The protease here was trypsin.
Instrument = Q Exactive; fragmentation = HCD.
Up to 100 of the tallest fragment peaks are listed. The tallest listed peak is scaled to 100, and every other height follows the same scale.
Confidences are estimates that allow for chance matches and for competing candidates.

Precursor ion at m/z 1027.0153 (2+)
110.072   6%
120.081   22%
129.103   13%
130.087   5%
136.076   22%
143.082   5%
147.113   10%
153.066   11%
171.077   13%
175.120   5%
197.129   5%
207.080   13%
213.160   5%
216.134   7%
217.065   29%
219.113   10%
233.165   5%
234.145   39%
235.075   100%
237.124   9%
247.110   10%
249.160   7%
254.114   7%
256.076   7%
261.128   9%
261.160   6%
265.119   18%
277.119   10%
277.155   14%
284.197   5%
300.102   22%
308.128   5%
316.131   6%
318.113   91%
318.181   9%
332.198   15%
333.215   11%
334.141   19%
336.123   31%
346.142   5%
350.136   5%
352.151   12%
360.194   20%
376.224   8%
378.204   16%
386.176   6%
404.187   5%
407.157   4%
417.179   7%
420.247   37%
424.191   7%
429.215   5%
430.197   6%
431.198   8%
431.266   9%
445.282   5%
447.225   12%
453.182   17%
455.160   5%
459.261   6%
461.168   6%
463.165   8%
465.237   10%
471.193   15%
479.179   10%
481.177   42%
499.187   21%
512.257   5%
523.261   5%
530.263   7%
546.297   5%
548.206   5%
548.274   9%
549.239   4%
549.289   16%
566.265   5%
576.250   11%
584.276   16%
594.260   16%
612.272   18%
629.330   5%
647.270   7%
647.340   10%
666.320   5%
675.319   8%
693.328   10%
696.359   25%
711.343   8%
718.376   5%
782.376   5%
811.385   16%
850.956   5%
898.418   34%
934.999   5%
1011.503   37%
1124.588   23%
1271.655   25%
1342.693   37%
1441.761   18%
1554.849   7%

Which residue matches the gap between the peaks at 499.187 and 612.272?
Peak-to-peak difference 113.085; matches leucine or isoleucine (L/I), residue mass 113.084.

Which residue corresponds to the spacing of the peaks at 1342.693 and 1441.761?
Spacing 99.068 -> valine (V), residue mass 99.068.

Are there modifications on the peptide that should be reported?
Yes, namely oxidation on M1.

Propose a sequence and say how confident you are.
M(+15.99)STYLVAFIISDFESVSK (prob. 0.99)

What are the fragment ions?
147.11 (y1), 234.15 (y2), 333.22 (y3), 420.25 (y4), 549.29 (y5), 696.36 (y6), 811.39 (y7), 898.42 (y8), 1011.50 (y9), 1124.59 (y10), 1271.66 (y11), 1342.69 (y12), 1441.76 (y13), 1554.85 (y14), 235.08 (b2), 336.12 (b3), 499.19 (b4), 612.27 (b5), 711.34 (b6), 782.38 (b7), 129.10 (y1-H2O), 130.09 (y1-NH3), 216.13 (y2-H2O), 171.08 (b2-CH4SO), 217.07 (b2-H2O), 318.11 (b3-H2O), 481.18 (b4-H2O), 548.27 (b5-CH4SO), 594.26 (b5-H2O), 647.34 (b6-CH4SO), 693.33 (b6-H2O), 718.38 (b7-CH4SO), 207.08 (a2), 308.13 (a3), 471.19 (a4), 584.28 (a5), 213.16 (internal LV), 219.11 (internal AF), 233.17 (internal FI-CO), 237.12 (internal TY-CO), 247.11 (internal TY-H2O), 249.16 (internal YL-CO), 261.16 (internal FI), 265.12 (internal TY), 277.12 (internal FE), 277.16 (internal YL), 284.20 (internal LVA), 318.18 (internal VAF), 332.20 (internal AFI), 334.14 (internal STY-H2O), 350.14 (internal SDF), 352.15 (internal STY), 360.19 (internal TYL-H2O), 376.22 (internal YLV), 378.20 (internal TYL), 431.27 (internal LVAF), 445.28 (internal AFII), 465.24 (internal STYL), 479.18 (internal SDFE), 120.08 (imm(F)), 136.08 (imm(Y))